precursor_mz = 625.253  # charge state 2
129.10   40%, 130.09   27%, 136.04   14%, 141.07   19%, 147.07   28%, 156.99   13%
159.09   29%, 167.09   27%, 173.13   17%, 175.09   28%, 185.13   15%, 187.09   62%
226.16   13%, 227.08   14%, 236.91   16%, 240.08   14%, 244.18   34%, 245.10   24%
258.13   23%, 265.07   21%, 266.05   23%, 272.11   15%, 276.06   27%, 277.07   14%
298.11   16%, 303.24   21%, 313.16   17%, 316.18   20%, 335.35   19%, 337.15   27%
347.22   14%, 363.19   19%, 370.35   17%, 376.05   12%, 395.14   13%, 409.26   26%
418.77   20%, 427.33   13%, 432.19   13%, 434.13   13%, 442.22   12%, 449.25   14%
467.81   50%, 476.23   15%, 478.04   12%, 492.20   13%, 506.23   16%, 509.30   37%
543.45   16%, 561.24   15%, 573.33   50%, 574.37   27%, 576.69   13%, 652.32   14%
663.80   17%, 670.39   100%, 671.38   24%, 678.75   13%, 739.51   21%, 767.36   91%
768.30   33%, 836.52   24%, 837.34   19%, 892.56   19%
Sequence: ADEPS[+79.9663]PPAEEK
Est. probability: 0.99
Mods: phosphorylation on S5
Molecular formula: C49H77N12O24P
Cleavages seen: 8 of 10
Protein: General transcription factor 3C polypeptide 4 (Gtf3c4, Q8BMQ2)
Residues: 13-23
Taxon: Mus musculus
Measured neutral mass: 1248.491 Da
Order taken from the database: A1-D2, A8-E9
What each peak is: {"y1": 147.07, "y2": 276.06, "y4": 476.23, "y5": 573.33, "y6": 670.39, "y7": 837.34, "y8++": 467.81, "b2": 187.09, "b3": 316.18, "y1-H2O": 129.10, "y2-H2O": 258.13, "y6-H2O": 652.32, "y8-H3PO4": 836.52, "b3-H2O": 298.11, "b4-H2O": 395.14, "a2": 159.09, "y6 M+1": 671.38}

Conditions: Origin (species): Mus musculus. The peptides were measured on Orbitrap Fusion Lumos. Fragment tolerance: 0.5 m/z.